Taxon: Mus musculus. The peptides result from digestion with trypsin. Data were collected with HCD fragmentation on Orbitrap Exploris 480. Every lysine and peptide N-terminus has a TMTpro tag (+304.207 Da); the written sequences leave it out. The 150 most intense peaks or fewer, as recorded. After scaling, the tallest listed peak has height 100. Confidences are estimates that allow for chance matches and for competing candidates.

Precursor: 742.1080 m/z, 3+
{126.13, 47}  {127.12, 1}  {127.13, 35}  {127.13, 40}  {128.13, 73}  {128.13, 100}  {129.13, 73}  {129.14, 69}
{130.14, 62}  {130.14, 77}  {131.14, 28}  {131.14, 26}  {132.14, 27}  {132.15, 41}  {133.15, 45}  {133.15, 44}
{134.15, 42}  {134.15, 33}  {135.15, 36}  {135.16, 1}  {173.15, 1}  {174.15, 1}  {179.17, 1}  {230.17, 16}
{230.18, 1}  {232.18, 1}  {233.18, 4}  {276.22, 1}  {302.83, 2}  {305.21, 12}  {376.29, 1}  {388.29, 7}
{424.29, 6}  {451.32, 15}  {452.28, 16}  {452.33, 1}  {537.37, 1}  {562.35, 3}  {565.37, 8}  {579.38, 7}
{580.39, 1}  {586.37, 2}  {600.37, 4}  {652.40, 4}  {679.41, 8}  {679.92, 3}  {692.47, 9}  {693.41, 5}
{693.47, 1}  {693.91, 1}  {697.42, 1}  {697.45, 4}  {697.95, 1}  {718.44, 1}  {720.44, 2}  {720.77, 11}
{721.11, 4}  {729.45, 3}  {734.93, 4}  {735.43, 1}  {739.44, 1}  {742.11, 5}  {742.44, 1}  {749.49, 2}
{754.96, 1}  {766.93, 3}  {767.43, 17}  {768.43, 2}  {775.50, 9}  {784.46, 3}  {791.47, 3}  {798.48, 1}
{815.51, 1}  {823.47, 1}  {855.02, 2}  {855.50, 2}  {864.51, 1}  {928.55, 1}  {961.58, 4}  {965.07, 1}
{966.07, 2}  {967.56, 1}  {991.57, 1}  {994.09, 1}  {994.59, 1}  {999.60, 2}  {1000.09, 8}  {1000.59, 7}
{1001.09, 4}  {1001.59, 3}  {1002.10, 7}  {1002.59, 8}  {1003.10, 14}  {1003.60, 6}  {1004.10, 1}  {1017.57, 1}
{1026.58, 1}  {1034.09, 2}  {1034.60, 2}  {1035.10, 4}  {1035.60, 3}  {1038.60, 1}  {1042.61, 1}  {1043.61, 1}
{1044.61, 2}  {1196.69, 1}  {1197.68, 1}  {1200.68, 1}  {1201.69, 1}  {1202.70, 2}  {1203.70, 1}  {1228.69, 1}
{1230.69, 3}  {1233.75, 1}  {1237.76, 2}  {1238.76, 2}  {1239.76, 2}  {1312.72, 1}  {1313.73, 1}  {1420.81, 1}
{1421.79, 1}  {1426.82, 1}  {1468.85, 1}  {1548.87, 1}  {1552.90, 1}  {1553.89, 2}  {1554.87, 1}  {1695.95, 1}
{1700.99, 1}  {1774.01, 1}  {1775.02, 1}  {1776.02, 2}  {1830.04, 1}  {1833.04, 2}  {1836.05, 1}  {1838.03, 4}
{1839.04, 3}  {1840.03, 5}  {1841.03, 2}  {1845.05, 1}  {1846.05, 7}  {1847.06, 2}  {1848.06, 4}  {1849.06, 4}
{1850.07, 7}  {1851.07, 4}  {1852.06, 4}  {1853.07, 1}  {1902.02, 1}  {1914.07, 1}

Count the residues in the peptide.
It has 10 residues.

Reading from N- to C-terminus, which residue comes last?
K, lysine.

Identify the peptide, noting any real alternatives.
FLSDKWM(ox)LQK
Probability correct: 0.99
Runners-up: none

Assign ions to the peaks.
  451.32 y1
  579.38 y2
  692.47 y3
  729.45 y6++
  452.28 b1
  565.37 b2
  652.40 b3
  767.43 b4
  600.37 b5++
  693.41 b6++
  766.93 b7++
  823.47 b8++
  562.35 y2-NH3
  775.50 y4-CH4SO
  961.58 y5-CH4SO
  697.45 y6-CH4SO++
  1468.85 b7-CH4SO
  424.29 a1
  537.37 a2
  739.44 a4
  720.77 parent-CH4SO+++
  742.11 parent+++
  305.21 tag ion
  126.13 reporter
  127.12 reporter
  127.13 reporter
  127.13 reporter
  128.13 reporter
  128.13 reporter
  129.13 reporter
  129.14 reporter
  130.14 reporter
  130.14 reporter
  131.14 reporter
  131.14 reporter
  132.14 reporter
  132.15 reporter
  133.15 reporter
  133.15 reporter
  134.15 reporter
  134.15 reporter
  135.15 reporter
  135.16 reporter
  452.33 y1 13C
  580.39 y2 13C
  693.47 y3 13C
  693.91 b6++ 13C
  697.95 y6-CH4SO++ 13C
  721.11 parent-CH4SO+++ 13C
  742.44 parent+++ 13C
  768.43 b4 13C